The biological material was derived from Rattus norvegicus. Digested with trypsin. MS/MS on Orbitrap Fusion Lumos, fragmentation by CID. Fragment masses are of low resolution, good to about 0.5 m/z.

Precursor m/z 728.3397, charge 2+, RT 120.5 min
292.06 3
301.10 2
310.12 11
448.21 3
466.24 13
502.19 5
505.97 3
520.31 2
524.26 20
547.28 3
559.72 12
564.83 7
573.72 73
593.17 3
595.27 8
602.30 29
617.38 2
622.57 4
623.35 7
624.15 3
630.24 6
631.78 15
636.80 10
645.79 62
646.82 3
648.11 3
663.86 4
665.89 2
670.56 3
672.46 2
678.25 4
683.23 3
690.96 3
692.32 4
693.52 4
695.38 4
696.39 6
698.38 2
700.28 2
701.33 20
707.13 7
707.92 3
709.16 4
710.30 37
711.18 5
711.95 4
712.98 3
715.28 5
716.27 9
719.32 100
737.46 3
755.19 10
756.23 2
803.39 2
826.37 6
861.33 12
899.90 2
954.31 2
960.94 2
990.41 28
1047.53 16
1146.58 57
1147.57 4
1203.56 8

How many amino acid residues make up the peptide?
12 residues in total.

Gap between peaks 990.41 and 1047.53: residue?
Between the peaks lies a gap of 57.12, matching glycine (G), for which the residue mass is 57.02.

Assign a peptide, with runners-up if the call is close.
(tmt)-SGQQAC(cam)EGVGSF
Probability correct: 99%

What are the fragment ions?
y3-H2O (292.06), y3 (310.12), y5-H2O (448.21), y5 (466.24), b3 (502.19), y6 (595.27), a4 (602.30), b4 (630.24), b5 (701.33), precursor-H2O²⁺ (719.32), y7 (755.19), y7+i (756.23), y8 (826.37), b6 (861.33), y9 (954.31), b7 (990.41), b8 (1047.53), b9 (1146.58), b9+i (1147.57), b10 (1203.56)

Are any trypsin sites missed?
No missed cleavages.

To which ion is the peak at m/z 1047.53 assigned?
The ion observed at m/z 1047.53 is b8. It represents the first 8 residues (SGQQACEG), charge 1+.

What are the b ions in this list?
b3, b4, b5, b6, b7, b8, b9 and b10.

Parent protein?
Prolow-density lipoprotein receptor-related protein 1 (Lrp1, G3V928), residues 1882 to 1893.